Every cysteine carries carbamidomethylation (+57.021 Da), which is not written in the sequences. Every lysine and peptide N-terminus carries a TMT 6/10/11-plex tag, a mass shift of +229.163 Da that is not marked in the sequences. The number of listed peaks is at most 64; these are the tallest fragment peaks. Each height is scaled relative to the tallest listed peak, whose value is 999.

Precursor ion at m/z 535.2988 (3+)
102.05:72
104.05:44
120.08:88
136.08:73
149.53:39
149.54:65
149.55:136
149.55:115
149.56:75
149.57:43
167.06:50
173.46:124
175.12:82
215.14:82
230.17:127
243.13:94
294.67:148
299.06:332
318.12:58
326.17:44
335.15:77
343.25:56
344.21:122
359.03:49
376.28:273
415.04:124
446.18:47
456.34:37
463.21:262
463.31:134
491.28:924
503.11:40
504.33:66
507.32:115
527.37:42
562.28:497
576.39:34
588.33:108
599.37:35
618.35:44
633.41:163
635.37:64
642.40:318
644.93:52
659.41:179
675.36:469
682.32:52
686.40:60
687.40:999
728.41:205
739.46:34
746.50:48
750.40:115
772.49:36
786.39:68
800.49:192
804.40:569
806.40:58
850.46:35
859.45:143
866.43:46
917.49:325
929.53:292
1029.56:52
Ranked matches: {"NFPVIEIVQCR": "99%"}
Modified residues: only the fixed ones
Molecular formula: C69[13C]4H119N18[15N]O19S
Theoretical neutral mass: 1602.8755 Da
Error: -0.6 ppm
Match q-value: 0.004
From protein: Prostate and testis expressed protein 1 (PATE1, Q8WXA2)
Protein positions: 39-49
Species: Homo sapiens
Specificity: one end was not made by the enzyme
Fragment matches: [(102.05, "E immonium"), (120.08, "F immonium"), (175.12, "y1"), (215.14, "int IE-CO"), (230.17, "tag ion"), (243.13, "int IE"), (318.12, "y2-NH3"), (335.15, "y2"), (344.21, "b1"), (446.18, "y3-NH3"), (463.21, "y3"), (491.28, "b2"), (562.28, "y4"), (588.33, "b3"), (659.41, "a4"), (675.36, "y5"), (687.40, "b4"), (772.49, "a5"), (786.39, "y6-H2O"), (800.49, "b5"), (804.40, "y6"), (917.49, "y7"), (929.53, "b6")]

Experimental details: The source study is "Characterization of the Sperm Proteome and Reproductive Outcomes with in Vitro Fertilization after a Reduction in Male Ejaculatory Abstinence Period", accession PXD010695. The sample material stems from Homo sapiens. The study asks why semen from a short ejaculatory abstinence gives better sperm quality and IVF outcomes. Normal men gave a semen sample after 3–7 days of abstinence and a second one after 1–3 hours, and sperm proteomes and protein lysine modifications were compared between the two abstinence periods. Sample details: material: sperm from semen; clinical group: normal. The enzyme used for digestion was trypsin. Note that the data were acquired on Orbitrap Fusion with HCD fragmentation.